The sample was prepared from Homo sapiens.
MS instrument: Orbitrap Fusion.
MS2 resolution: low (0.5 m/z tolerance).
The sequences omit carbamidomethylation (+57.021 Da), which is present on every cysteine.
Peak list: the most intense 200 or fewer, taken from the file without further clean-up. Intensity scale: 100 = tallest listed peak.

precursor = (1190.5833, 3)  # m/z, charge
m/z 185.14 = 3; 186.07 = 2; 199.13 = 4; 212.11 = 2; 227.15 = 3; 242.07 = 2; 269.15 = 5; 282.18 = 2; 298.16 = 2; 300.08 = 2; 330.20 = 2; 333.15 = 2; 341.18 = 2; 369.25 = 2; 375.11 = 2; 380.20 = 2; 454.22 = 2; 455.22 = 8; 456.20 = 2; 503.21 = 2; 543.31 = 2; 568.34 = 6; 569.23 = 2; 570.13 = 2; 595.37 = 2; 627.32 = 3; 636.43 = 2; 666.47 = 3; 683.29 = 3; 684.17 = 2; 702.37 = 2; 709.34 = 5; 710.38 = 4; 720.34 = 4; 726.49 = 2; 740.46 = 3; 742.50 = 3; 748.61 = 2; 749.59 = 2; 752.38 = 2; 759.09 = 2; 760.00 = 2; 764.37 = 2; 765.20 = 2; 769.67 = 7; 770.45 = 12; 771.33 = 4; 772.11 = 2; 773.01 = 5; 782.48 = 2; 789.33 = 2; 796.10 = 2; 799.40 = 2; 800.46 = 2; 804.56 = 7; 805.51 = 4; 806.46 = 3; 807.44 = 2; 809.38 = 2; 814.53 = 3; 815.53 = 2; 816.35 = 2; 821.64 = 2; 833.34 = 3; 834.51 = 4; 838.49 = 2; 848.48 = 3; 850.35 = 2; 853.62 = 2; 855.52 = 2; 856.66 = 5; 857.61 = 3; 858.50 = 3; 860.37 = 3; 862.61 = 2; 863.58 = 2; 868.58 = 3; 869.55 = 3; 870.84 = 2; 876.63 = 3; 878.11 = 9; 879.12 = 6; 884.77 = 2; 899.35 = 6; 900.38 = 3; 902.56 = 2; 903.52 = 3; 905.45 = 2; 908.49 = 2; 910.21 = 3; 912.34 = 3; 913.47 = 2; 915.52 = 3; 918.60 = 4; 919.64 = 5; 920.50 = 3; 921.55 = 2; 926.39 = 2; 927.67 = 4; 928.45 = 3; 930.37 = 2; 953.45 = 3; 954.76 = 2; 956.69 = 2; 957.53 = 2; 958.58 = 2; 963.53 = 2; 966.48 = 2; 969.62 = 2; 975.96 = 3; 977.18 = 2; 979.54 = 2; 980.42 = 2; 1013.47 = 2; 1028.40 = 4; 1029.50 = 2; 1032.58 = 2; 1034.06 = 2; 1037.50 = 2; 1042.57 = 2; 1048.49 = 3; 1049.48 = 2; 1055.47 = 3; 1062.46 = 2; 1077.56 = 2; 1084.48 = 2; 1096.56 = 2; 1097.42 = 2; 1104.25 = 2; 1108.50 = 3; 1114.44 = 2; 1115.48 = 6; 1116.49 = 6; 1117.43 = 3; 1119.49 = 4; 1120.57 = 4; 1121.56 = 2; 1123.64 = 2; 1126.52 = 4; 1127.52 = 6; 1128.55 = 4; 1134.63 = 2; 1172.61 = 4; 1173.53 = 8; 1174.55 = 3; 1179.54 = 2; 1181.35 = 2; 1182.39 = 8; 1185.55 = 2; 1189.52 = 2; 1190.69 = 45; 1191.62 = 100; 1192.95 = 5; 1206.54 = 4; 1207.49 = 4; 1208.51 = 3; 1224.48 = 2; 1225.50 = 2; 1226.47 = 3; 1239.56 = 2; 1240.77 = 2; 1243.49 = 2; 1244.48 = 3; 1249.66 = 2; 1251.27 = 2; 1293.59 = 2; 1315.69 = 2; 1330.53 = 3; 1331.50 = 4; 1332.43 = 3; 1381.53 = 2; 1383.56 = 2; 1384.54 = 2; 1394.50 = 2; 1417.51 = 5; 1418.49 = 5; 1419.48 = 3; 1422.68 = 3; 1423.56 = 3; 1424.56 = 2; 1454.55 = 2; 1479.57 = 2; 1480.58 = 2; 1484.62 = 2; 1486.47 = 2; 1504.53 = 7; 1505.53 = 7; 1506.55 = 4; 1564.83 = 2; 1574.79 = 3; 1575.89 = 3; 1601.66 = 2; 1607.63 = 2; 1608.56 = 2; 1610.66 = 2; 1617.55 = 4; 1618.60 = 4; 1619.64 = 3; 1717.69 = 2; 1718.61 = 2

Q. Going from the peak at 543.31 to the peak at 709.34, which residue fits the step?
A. Measured gap 166.03 versus residue mass 166.11: a match to arginine (R) with a heavy SILAC label.

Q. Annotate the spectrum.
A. y(2) at 212.11, y(3) at 269.15, y(5) at 455.22, y(6) at 568.34, y(7) at 683.29, y(8) at 770.45, y(9) at 899.35, y(10) at 1028.40, y(11) at 1115.48, y(12) at 1243.49, y(13) at 1330.53, y(14) at 1417.51, y(15) at 1504.53, y(16) at 1617.55, y(18)(2+) at 908.49, y(23)(2+) at 1182.39, b(2) at 227.15, b(3) at 298.16, b(4) at 369.25, b(6) at 543.31, b(7) at 709.34, b(10) at 1048.49, b(11) at 1119.49, b(12) at 1206.54, b(13) at 1293.59, b(14) at 1422.68, b(16)(2+) at 804.56, b(17)(2+) at 878.11, b(18)(2+) at 927.67, b(22)(2+) at 1120.57, a(2) at 199.13, y(6)+i at 569.23, y(8)+i at 771.33, y(9)+i at 900.38, y(10)+i at 1029.50, b(12)+i at 1207.49, y(14)+i at 1418.49, b(14)+i at 1423.56, y(16)+i at 1618.60

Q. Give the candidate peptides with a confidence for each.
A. LIAASSR[Label:13C(6)15N(4)]PNQASSEGQFVVLSSSQSEESDLGEGGK[Label:13C(6)15N(2)], probability 0.99

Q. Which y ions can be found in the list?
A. y2, y3, y5, y6, y7, y8, y9, y10, y11, y12, y13, y14, y15, y16, y18 and y23.